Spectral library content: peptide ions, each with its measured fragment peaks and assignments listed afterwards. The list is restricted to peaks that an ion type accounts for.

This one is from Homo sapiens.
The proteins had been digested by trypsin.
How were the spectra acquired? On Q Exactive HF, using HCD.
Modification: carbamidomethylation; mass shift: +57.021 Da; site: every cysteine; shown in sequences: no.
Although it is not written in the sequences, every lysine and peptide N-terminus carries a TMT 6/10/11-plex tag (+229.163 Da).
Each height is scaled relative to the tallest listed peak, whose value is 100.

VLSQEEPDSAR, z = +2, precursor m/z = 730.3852
112.09 : 7.2% "imm R-NH3"
158.09 : 11.3% "y1-NH3"
175.12 : 38.3% "y1"
230.17 : 100.0% "tag ion"
300.12 : 4.2% "internal-PDS"
301.24 : 20.6% "a1"
316.16 : 3.4% "y3-NH3"
329.24 : 23.0% "b1"
333.19 : 33.6% "y3"
442.32 : 12.0% "b2"
528.24 : 6.5% "y5-NH3"
529.35 : 5.9% "b3"
545.27 : 16.0% "y5"
657.41 : 5.4% "b4"
674.31 : 5.6% "y6"
758.46 : 4.7% "a5"
786.46 : 10.1% "b5"
887.50 : 3.3% "a6"
915.50 : 8.6% "b6"
1018.44 : 5.0% "y9"
1131.53 : 7.2% "y10"
Probability correct: 0.99

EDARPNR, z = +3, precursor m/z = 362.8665
112.09 : 24.2% "imm R-NH3"
158.09 : 16.9% "y1-NH3"
175.12 : 68.6% "y1"
193.61 : 13.1% "y3^2"
212.10 : 11.6% "internal-PN"
228.15 : 15.7% "internal-AR"
230.17 : 45.3% "tag ion"
263.15 : 7.8% "y4-NH3^2"
272.14 : 13.1% "y2-NH3"
289.16 : 11.7% "y2"
298.67 : 9.9% "y5-NH3^2"
307.18 : 91.4% "y5^2"
331.22 : 20.4% "a1"
359.21 : 43.8% "b1"
368.20 : 7.6% "y3-H2O"
369.19 : 20.1% "y3-NH3"
386.21 : 94.7% "y3"
439.24 : 10.4% "internal-ARPN"
440.23 : 8.3% "internal-DARP"
474.24 : 100.0% "b2"
525.29 : 7.0% "y4-NH3"
545.28 : 6.1% "b3"
596.33 : 6.2% "y5-NH3"
Probability correct: 0.99

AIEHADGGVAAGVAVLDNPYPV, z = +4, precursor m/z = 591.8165
110.07 : 13.3% "imm H"
136.08 : 34.6% "imm Y"
143.12 : 12.7% "internal-VA-CO"
171.11 : 5.0% "internal-VA"
173.06 : 5.2% "internal-DG"
197.13 : 7.6% "y2-H2O"
215.14 : 77.5% "y2"
230.08 : 7.6% "internal-DN"
230.17 : 34.2% "tag ion"
243.13 : 5.7% "internal-IE"
340.70 : 12.1% "b4^2"
343.16 : 6.3% "internal-LDN"
376.22 : 6.6% "b5^2"
433.73 : 18.9% "b6^2"
462.24 : 14.4% "b7^2"
481.75 : 8.0% "b8-H2O^2"
490.75 : 100.0% "b8^2"
515.34 : 4.7% "a3"
531.29 : 4.2% "b9-H2O^2"
540.29 : 49.2% "b9^2"
543.33 : 13.8% "b3"
575.81 : 44.8% "b10^2"
611.32 : 24.7% "b11^2"
639.84 : 60.0% "b12^2"
689.36 : 5.1% "b13^2"
866.45 : 4.9% "b6"
Probability correct: 0.99

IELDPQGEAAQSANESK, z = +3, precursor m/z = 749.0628
115.09 : 14.1% "internal-AA-CO"
143.08 : 2.6% "internal-AA"
159.08 : 2.2% "internal-SA"
186.09 : 2.0% "internal-QG"
187.07 : 9.0% "internal-GE"
198.09 : 3.0% "internal-QS-H2O"
200.10 : 2.0% "internal-AQ"
201.09 : 1.8% "internal-EA"
216.10 : 2.1% "internal-QS"
226.12 : 16.9% "internal-PQ"
230.17 : 24.6% "tag ion"
258.11 : 3.7% "internal-GEA"
283.14 : 6.4% "internal-PQG"
315.26 : 3.6% "a1"
343.25 : 5.6% "b1"
376.28 : 13.4% "y1"
412.18 : 3.9% "internal-PQGE"
444.30 : 1.9% "a2"
463.31 : 22.8% "y2"
472.30 : 13.7% "b2"
574.34 : 3.9% "y3-H2O"
585.38 : 9.6% "b3"
592.35 : 8.1% "y3"
682.40 : 3.6% "b4-H2O"
689.37 : 2.2% "y4-NH3"
700.41 : 100.0% "b4"
706.39 : 14.4% "y4"
777.43 : 8.2% "y5"
797.46 : 4.2% "b5"
847.43 : 2.2% "y6-NH3"
864.46 : 12.8% "y6"
897.52 : 2.5% "a6"
925.52 : 10.9% "b6"
975.49 : 3.2% "y7-NH3"
982.54 : 4.3% "b7"
992.52 : 2.6% "y7"
1063.56 : 1.8% "y8"
1111.58 : 5.4% "b8"
1182.62 : 2.6% "b9"
Probability correct: 0.99